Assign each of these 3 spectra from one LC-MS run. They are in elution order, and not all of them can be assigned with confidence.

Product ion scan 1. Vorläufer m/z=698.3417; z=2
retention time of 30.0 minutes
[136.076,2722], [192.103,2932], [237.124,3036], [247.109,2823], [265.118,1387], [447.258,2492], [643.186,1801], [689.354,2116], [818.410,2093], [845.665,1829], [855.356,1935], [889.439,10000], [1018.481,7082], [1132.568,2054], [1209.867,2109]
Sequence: YTIEAENQSGK(fo)K (70%) or YTIEAENQSGKK(fo) (15%)
Peak assignments for the first candidate:
[136.076,2722] Imm-Y, [192.103,2932] unknown, [237.124,3036] a2, [247.109,2823] b2-H2O, [265.118,1387] b2, [447.258,2492] y4, [643.186,1801] unknown, [689.354,2116] y6, [818.410,2093] unknown, [845.665,1829] unknown, [855.356,1935] unknown, [889.439,10000] y8, [1018.481,7082] y9, [1132.568,2054] unknown, [1209.867,2109] unknown

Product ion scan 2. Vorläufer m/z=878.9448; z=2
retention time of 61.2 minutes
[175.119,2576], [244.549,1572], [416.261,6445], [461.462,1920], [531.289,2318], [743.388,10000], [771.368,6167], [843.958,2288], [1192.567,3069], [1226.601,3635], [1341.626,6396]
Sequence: (cam)-VDVERDNLIDDLQR (35%)
Peak assignments:
[175.119,2576] y1, [244.549,1572] unknown, [416.261,6445] y3, [461.462,1920] unknown, [531.289,2318] y4, [743.388,10000] y12^2, [771.368,6167] b6, [843.958,2288] unknown, [1192.567,3069] unknown, [1226.601,3635] b10, [1341.626,6396] b11

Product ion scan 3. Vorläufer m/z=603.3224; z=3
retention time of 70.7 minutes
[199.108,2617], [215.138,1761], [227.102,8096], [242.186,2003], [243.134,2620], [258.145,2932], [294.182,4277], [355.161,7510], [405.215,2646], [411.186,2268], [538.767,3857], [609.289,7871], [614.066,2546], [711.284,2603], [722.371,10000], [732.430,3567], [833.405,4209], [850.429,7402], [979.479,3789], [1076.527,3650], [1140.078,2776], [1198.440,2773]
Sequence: IKIEFTPEQIE(cam)EFK (65%) or IKIEFTPEQIEE(cam)FK (10%)
Peak assignments for the first candidate:
[199.108,2617] internal-TP, [215.138,1761] internal-IE-CO, [227.102,8096] internal-PE, [242.186,2003] b2, [243.134,2620] internal-IE, [258.145,2932] unknown, [294.182,4277] y2, [355.161,7510] internal-PEQ, [405.215,2646] y3-H2O, [411.186,2268] unknown, [538.767,3857] y8^2, [609.289,7871] y4, [614.066,2546] unknown, [711.284,2603] unknown, [722.371,10000] y5, [732.430,3567] b6, [833.405,4209] y6-NH3, [850.429,7402] y6, [979.479,3789] y7, [1076.527,3650] y8, [1140.078,2776] unknown, [1198.440,2773] unknown

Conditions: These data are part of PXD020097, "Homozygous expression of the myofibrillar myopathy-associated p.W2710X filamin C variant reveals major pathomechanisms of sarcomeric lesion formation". This sample is of Mus musculus origin. Recorded for this sample: material: soleus muscle fiber sarcoplasm, laser-microdissected; extract: tryptic digest. Protease used: trypsin. Tandem mass spectra were obtained on Q Exactive.